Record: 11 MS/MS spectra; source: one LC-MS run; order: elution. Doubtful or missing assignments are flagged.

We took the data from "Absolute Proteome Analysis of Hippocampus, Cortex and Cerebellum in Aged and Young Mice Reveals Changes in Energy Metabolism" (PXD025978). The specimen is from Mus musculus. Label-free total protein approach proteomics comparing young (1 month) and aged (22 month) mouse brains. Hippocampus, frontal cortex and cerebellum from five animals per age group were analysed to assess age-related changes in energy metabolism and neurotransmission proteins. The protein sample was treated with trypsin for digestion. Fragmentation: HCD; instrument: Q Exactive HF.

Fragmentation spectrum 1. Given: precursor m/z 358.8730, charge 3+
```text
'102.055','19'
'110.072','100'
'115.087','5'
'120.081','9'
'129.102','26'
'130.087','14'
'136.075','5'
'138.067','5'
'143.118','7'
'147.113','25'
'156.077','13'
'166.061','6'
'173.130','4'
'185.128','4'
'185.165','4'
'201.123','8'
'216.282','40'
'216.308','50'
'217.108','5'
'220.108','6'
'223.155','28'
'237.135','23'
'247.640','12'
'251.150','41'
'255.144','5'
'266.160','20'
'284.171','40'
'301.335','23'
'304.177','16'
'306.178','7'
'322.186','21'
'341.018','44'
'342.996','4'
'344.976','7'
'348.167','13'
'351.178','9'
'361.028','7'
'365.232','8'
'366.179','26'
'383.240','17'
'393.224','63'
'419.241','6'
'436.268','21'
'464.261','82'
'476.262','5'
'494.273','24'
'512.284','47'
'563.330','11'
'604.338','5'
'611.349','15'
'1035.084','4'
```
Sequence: HIAAAVEVHK, very strong
Monoisotopic mass: 1073.5982 Da
Fragment assignments: y1 at 147.113, y2 at 284.171, y3 at 383.240, y4 at 512.284, y5 at 611.349, y5++ at 306.178, b2 at 251.150, b3 at 322.186, b4 at 393.224, b5 at 464.261, b6 at 563.330, y1-H2O at 129.102, y1-NH3 at 130.087, y2-H2O at 266.160, y3-H2O at 365.232, y4-H2O at 494.273, y4-H2O++ at 247.640, b3-H2O at 304.177, a2 at 223.155, a5 at 436.268, internal-IA at 185.128, internal-VH at 237.135, internal-EVH-H2O at 348.167, internal-EVH at 366.179, immonium E at 102.055, immonium H at 110.072

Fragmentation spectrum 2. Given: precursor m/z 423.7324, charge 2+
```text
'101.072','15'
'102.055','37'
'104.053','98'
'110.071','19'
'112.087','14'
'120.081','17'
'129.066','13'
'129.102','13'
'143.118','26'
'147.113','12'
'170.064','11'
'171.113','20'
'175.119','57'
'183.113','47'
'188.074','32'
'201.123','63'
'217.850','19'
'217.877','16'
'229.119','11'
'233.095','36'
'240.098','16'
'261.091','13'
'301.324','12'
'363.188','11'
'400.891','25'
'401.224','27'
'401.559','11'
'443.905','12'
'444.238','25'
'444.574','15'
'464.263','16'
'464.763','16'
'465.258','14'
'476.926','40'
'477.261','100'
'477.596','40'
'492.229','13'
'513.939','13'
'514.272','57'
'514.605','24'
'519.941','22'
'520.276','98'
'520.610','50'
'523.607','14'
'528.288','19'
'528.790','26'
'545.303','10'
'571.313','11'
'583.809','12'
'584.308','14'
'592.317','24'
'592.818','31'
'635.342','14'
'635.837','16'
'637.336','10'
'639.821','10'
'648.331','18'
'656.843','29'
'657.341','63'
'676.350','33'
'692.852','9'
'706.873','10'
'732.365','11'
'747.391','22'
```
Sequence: VAAIETDK, moderate
Fragment assignments: y1 at 147.113, y3 at 363.188, y4 at 492.229, y6 at 676.350, y7 at 747.391, b2 at 171.113, y1-H2O at 129.102, a2 at 143.118, immonium E at 102.055

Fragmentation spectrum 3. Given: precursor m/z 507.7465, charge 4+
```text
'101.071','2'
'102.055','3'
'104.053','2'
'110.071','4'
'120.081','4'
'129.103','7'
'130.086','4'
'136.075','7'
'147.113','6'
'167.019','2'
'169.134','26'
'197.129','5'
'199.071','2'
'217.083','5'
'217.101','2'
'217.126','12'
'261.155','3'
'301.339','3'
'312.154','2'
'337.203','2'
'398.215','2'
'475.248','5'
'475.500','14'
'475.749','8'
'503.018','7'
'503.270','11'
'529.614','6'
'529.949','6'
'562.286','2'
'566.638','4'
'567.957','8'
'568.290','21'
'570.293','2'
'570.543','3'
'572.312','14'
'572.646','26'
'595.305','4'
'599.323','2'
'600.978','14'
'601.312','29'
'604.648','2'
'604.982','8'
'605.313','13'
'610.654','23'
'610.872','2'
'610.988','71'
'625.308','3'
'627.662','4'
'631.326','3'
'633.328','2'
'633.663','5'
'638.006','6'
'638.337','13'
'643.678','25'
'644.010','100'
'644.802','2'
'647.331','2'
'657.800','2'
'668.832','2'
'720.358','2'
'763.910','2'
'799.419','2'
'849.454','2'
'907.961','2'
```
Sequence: DEVRTLTYRN(deam)SMYHNK, weak
Fragment assignments: y1 at 147.113, y2 at 261.155, y3 at 398.215, y10++ at 657.800, y13+++ at 562.286, y14+++ at 595.305, b10++ at 625.308, b11++ at 668.832, y1-H2O at 129.103, y1-NH3 at 130.086, a2 at 217.083, immonium E at 102.055, immonium M at 104.053, immonium H at 110.071, immonium Y at 136.075

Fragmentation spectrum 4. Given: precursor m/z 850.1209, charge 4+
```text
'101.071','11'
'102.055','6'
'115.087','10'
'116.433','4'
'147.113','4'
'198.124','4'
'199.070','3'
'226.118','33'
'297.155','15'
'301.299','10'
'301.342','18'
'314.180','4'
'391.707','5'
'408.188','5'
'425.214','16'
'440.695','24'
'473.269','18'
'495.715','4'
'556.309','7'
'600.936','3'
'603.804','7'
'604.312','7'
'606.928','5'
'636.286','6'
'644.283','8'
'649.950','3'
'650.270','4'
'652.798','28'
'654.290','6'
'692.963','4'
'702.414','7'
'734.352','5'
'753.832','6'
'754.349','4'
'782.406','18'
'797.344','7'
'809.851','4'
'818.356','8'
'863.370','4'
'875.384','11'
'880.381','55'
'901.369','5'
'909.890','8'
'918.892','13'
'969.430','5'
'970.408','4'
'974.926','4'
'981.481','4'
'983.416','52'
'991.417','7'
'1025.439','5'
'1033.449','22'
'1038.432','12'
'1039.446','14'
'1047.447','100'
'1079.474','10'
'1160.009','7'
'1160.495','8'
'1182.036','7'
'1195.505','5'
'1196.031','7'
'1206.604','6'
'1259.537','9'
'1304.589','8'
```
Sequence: ETPSRETVRSEMCENSEQPQAQPET(ph)PTQK, strong
Monoisotopic mass: 3396.4599 Da
Fragment assignments: y1 at 147.113, y4 at 473.269, y5 at 654.290, y7 at 880.381, y7++ at 440.695, y9 at 1079.474, y11 at 1304.589, y11++ at 652.798, b13++ at 753.832, b14++ at 818.356, b15++ at 875.384, b16++ at 918.892, b17++ at 983.416, b18++ at 1047.447, b20++ at 1160.009, b21++ at 1195.505, b21+++ at 797.344, b22++ at 1259.537, y5-H3PO4 at 556.309, y5-H2O at 636.286, y7-H3PO4 at 782.406, y7-NH3 at 863.370, y7-H3PO4++ at 391.707, y8-NH3 at 991.417, y8-H2O++ at 495.715, y9-H3PO4 at 981.481, y11-H3PO4 at 1206.604, y11-H3PO4++ at 603.804, y11-NH3++ at 644.283, b14-NH3++ at 809.851, b16-H2O++ at 909.890, b18-H2O++ at 1038.432, a1 at 102.055, internal-QP-CO at 198.124, internal-QP at 226.118, internal-PQA at 297.155, internal-QPQA at 425.214, immonium Q at 101.071

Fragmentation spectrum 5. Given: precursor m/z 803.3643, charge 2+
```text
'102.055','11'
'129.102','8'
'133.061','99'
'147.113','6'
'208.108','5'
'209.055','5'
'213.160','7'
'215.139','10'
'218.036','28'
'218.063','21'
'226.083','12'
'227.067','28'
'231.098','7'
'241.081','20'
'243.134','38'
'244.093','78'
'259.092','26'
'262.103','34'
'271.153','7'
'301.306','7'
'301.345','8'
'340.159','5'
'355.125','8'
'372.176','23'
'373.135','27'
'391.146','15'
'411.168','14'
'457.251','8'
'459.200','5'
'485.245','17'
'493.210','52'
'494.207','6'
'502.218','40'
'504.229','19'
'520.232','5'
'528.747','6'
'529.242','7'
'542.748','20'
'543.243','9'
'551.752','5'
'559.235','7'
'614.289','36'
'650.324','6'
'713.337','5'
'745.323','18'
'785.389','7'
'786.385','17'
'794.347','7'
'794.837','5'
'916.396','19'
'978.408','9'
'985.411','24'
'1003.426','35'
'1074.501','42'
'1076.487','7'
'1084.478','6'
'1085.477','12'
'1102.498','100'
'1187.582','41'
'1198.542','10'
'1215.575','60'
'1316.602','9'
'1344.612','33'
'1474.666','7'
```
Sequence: NRDVEMGNSVIEEN, very strong
Monoisotopic mass: 1604.7100 Da
Fragment assignments: y1 at 133.061, y2 at 262.103, y3 at 391.146, y4 at 504.229, b2 at 271.153, b4 at 485.245, b5 at 614.289, b6 at 745.323, b8 at 916.396, b9 at 1003.426, b9++ at 502.218, b10 at 1102.498, b10++ at 551.752, b11 at 1215.575, b12 at 1344.612, y2-H2O at 244.093, y3-H2O at 373.135, y13-NH3 at 1474.666, b9-H2O at 985.411, b9-H2O++ at 493.210, b10-H2O at 1084.478, b10-NH3 at 1085.477, b10-H2O++ at 542.748, b10-NH3++ at 543.243, b11-NH3 at 1198.542, a4 at 457.251, a10 at 1074.501, a11 at 1187.582, precursor-H2O++ at 794.347, precursor-NH3++ at 794.837, internal-VI at 213.160, internal-IE-CO at 215.139, internal-EE-CO at 231.098, internal-EE-H2O at 241.081, internal-IE at 243.134, internal-EE at 259.092, internal-IEE at 372.176, immonium E at 102.055

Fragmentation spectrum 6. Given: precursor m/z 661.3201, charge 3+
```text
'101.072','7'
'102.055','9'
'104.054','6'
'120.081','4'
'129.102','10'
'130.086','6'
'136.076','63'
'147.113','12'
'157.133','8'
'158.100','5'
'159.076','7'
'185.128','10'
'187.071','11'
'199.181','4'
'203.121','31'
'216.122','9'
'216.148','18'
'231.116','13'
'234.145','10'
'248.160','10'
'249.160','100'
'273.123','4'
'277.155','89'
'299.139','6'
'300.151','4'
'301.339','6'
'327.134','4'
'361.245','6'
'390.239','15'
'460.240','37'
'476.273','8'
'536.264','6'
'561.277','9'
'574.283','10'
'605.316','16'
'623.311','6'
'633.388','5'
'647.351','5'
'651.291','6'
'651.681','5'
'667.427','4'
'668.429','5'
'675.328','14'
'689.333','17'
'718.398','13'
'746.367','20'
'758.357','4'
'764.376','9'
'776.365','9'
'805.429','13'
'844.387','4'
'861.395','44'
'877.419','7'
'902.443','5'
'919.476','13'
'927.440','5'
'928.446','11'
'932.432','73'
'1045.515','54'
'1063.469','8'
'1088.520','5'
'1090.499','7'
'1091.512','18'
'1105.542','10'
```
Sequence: AFRGEQSTGENSLEDLTK, very strong
Monoisotopic mass: 1980.9389 Da
Fragment assignments: y1 at 147.113, y2 at 248.160, y3 at 361.245, y4 at 476.273, y5 at 605.316, y6 at 718.398, y7 at 805.429, y8 at 919.476, y8++ at 460.240, y10 at 1105.542, b5 at 561.277, b6 at 689.333, b7 at 776.365, b8 at 877.419, b10 at 1063.469, y1-H2O at 129.102, y1-NH3 at 130.086, y8-NH3 at 902.443, y10-NH3 at 1088.520, b7-H2O at 758.357, immonium Q at 101.072, immonium E at 102.055, immonium F at 120.081

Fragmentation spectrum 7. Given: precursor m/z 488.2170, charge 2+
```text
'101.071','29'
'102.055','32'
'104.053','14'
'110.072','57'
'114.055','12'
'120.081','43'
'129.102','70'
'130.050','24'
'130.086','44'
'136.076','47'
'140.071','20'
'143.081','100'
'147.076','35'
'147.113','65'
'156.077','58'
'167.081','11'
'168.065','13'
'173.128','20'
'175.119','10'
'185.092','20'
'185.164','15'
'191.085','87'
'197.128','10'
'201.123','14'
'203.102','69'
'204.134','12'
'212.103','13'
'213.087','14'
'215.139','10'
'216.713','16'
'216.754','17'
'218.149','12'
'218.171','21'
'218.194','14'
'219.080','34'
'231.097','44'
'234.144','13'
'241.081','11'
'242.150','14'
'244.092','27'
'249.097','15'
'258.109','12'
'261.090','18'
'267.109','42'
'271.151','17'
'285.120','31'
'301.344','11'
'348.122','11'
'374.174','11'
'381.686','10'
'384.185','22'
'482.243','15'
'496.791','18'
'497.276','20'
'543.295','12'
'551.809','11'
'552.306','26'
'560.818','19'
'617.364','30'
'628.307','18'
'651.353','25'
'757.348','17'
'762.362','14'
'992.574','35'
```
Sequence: SMEMLVEH, very strong
Monoisotopic mass: 974.4201 Da
Fragment assignments: y1 at 156.077, y2 at 285.120, y3 at 384.185, y4 at 497.276, y5 at 628.307, y6 at 757.348, b2 at 219.080, b3 at 348.122, y2-H2O at 267.109, a2 at 191.085, internal-EML at 374.174, immonium E at 102.055, immonium M at 104.053, immonium H at 110.072

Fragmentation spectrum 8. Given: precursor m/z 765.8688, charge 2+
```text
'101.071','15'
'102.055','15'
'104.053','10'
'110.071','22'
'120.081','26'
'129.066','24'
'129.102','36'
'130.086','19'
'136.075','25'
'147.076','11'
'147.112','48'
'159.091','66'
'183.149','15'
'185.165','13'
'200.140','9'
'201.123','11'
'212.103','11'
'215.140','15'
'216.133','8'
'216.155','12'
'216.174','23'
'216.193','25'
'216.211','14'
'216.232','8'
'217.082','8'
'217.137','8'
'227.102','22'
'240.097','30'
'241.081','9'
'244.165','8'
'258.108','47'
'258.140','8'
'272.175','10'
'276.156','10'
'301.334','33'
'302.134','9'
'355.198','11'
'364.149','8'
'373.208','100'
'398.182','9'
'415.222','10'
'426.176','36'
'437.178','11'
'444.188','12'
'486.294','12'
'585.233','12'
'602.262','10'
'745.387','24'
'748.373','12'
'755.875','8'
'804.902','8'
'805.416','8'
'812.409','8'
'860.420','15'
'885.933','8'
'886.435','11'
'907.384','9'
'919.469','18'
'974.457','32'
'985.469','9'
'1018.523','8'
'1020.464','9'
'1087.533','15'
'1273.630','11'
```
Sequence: EQWLNN(deam)MQIPEK, very strong
Monoisotopic mass: 1529.7184 Da
Fragment assignments: y1 at 147.112, y2 at 276.156, y3 at 373.208, y4 at 486.294, y6 at 745.387, y7 at 860.420, y8 at 974.457, y9 at 1087.533, y10 at 1273.630, b2 at 258.108, b3 at 444.188, y1-H2O at 129.102, y1-NH3 at 130.086, y2-H2O at 258.140, y3-H2O at 355.198, b2-H2O at 240.097, b2-NH3 at 241.081, b3-H2O at 426.176, a1 at 102.055, internal-PE at 227.102, immonium Q at 101.071, immonium M at 104.053, immonium W at 159.091

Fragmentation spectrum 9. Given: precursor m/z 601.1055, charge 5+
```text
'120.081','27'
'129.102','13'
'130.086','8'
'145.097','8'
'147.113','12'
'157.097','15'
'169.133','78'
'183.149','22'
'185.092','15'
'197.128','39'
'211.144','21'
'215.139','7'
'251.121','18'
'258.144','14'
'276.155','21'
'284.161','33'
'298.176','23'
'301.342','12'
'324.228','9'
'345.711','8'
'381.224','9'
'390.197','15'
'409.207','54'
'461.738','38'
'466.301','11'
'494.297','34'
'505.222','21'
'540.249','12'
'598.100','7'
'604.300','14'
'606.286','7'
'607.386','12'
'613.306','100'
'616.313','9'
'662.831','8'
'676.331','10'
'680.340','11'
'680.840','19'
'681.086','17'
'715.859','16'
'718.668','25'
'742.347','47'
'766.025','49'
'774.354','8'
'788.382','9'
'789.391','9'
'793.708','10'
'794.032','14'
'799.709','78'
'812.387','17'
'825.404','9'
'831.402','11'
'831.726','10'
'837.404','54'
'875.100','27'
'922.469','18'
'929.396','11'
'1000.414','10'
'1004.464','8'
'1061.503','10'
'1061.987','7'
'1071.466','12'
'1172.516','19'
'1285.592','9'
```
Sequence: RDPQELLHNQQAFVIEFFDGDTPRK isolated at M+1, strong
Monoisotopic mass: 2999.4890 Da
Fragment assignments: y1 at 147.113, y7 at 788.382, y10++ at 606.286, y11++ at 662.831, b10++ at 616.313, b11++ at 680.340, b12++ at 715.859, b13++ at 789.391, y1-H2O at 129.102, y1-NH3 at 130.086, immonium F at 120.081, b11++ iso1 at 680.840

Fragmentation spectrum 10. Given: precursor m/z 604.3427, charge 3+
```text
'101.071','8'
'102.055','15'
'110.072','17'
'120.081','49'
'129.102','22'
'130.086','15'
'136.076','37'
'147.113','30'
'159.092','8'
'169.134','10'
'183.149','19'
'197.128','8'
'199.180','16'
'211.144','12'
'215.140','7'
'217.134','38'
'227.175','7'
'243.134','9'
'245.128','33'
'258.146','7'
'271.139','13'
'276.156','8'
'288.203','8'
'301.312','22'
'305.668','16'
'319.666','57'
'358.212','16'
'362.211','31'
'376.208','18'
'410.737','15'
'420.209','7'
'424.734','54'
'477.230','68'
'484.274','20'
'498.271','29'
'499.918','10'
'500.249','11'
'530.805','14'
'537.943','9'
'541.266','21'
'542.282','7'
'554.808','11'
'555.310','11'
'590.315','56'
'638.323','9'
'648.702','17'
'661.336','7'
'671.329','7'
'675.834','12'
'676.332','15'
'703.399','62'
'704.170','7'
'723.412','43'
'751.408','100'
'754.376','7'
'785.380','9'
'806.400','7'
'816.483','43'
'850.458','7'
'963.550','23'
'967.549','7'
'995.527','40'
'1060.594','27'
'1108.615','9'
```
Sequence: PSREAPLPFILLGGSEK, very strong
Monoisotopic mass: 1809.9989 Da
Fragment assignments: y1 at 147.113, y2 at 276.156, y4 at 420.209, y5 at 477.230, y6 at 590.315, y7 at 703.399, y8 at 816.483, y9 at 963.550, y10 at 1060.594, y10++ at 530.805, b5 at 541.266, b5++ at 271.139, b6 at 638.323, b6++ at 319.666, b7 at 751.408, b7++ at 376.208, b8++ at 424.734, b9 at 995.527, b9++ at 498.271, b10 at 1108.615, b10++ at 554.808, y1-H2O at 129.102, y1-NH3 at 130.086, y2-H2O at 258.146, a7 at 723.412, internal-PL-CO at 183.149, internal-IL-CO at 199.180, internal-PL at 211.144, internal-PF-CO at 217.134, internal-IL at 227.175, internal-PF at 245.128, internal-LPF at 358.212, immonium E at 102.055, immonium F at 120.081, b10++ iso1 at 555.310

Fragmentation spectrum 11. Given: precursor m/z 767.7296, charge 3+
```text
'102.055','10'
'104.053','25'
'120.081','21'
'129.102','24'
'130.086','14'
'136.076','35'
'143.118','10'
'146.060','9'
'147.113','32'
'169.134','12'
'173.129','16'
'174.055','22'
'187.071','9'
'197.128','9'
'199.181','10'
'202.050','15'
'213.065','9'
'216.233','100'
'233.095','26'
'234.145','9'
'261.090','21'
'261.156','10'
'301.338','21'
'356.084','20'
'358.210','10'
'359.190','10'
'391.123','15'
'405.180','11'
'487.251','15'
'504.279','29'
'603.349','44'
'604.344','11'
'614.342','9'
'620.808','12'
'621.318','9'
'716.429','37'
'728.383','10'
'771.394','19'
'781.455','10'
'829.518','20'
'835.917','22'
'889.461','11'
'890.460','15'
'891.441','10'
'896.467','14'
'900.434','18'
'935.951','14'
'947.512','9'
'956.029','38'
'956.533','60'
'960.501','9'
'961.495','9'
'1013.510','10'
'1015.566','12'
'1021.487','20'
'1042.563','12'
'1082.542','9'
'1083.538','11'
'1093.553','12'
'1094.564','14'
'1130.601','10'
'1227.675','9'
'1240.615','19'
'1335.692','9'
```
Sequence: W(diox)GDPVTRVLDDGELLVQQTK, weak
Fragment assignments: y1 at 147.113, y4 at 504.279, y5 at 603.349, y6 at 716.429, y7 at 829.518, y9 at 1015.566, y10 at 1130.601, y17++ at 956.029, b3 at 391.123, y1-H2O at 129.102, y1-NH3 at 130.086, y3-H2O at 358.210, y3-NH3 at 359.190, y4-NH3 at 487.251, y17-NH3++ at 947.512, b16-H2O++ at 890.460, immonium E at 102.055, y17++ iso1 at 956.533